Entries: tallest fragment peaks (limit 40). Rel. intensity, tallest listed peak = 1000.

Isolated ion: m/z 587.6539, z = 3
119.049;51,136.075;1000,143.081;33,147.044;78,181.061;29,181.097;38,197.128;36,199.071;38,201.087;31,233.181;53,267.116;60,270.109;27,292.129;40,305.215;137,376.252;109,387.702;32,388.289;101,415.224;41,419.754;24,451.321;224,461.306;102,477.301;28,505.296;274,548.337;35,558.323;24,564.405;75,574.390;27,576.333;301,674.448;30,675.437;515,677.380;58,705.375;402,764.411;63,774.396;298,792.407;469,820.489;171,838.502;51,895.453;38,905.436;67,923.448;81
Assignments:
- y(1), 451.321
- y(2), 564.405
- y(3), 675.437
- y(4), 838.502
- y(4)++, 419.754
- b(1), 376.252
- b(2), 505.296
- b(3), 576.333
- b(4), 705.375
- b(5), 792.407
- b(6), 923.448
- y(4)-H2O, 820.489
- b(3)-H2O, 558.323
- b(5)-H2O, 774.396
- b(6)-H2O, 905.436
- a(2), 477.301
- a(3), 548.337
- a(4), 677.380
- a(5), 764.411
- a(6), 895.453
- internal-EA, 201.087
- imm Y, 136.075
- tag ion, 305.215
Likeliest peptide: [+304.2071]-AEAESMYQ[-17.0265]IK[+304.2071]
Confidence: 70%
Next best: n/a
Precursor neutral mass: 1759.940 Da

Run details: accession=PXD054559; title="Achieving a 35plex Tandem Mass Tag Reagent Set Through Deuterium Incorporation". The sample under study is from Homo sapiens. Sample conditions: material: cells. Protein digestion was performed with trypsin. Fragmented by HCD.